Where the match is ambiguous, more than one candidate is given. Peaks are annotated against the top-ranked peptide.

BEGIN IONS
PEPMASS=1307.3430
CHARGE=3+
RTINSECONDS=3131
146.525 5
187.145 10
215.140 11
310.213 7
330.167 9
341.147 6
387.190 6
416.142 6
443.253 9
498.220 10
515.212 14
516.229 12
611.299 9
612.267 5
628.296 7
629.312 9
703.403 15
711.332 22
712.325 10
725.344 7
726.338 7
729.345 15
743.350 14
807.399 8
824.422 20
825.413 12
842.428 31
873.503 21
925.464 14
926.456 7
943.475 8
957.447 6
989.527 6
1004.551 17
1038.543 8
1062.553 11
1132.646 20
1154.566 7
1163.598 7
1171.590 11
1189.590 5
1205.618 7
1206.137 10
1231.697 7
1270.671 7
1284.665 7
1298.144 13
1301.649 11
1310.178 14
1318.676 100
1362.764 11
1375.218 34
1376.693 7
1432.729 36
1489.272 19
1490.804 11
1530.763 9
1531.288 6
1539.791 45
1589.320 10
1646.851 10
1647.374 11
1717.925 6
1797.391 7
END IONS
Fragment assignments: 187.145 [y3^2+ +LIK]; 703.403 [y6 +SNE]; 873.503 [y8 +GI]; 1004.551 [y9 +M]; 1132.646 [y10 +K]; 1231.697 [y11 +V]; 1362.764 [y12 +M]; 1490.804 [y13 +Q]; 1717.925 [y15 +NL]; 1062.553 [y18^2+ +FMQ]; 1205.618 [y21^2+ +NTA]; 1318.676 [y23^2+ +PE]; 1375.218 [y24^2+ +L]; 1432.729 [y25^2+ +D]; 1489.272 [y26^2+ +L]; 1539.791 [y27^2+ +T]; 1589.320 [y28^2+ +V]; 215.140 [b2 +IT]; 443.253 [b4 +ID]; 629.312 [b6 +GE]; 743.350 [b7 +N]; 842.428 [b8 +V]; 943.475 [b9 +T]; 1171.590 [b11 +LD]; 1284.665 [b12 +L]; 1310.178 [y23-NH3^2+]; 1530.763 [y27-H2O^2+]; 1531.288 [y27-NH3^2+]; 310.213 [b3-H2O]; 611.299 [b6-H2O]; 725.344 [b7-H2O]; 726.338 [b7-NH3]; 824.422 [b8-H2O]; 825.413 [b8-NH3]; 925.464 [b9-H2O]; 926.456 [b9-NH3]; 1038.543 [b10-H2O]; 1154.566 [b11-NH3]; 1301.649 [precursor-NH3^3+]; 330.167 [TID internal]; 341.147 [PEN internal]; 387.190 [TIDG internal]; 416.142 [DGEN internal]
Possible sequences:
1. ITIDGENVTLDLPENTAFMQNLQMVKMGISNELIK | very high
Theoretical neutral mass: 3918.9781 Da | Intensity explained: 76% | Cleavages seen: 20 of 34 | Source protein: peptidylprolyl isomerase (slyD, Q6LZQ2) | Protein's organism: Methanococcus maripaludis | Observed mass: 3919.007 Da

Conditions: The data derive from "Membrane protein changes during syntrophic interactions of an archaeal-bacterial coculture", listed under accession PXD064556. Organisms in this study: Nitratidesulfovibrio vulgaris str. Hildenborough and Methanococcus maripaludis S2. Recorded for this sample: treatment: monoculture; material: whole cells; medium: CCMA medium, anaerobic, 37 °C; time: stationary phase. Cleaved with trypsin. Measured on Orbitrap Exploris 480 (HCD).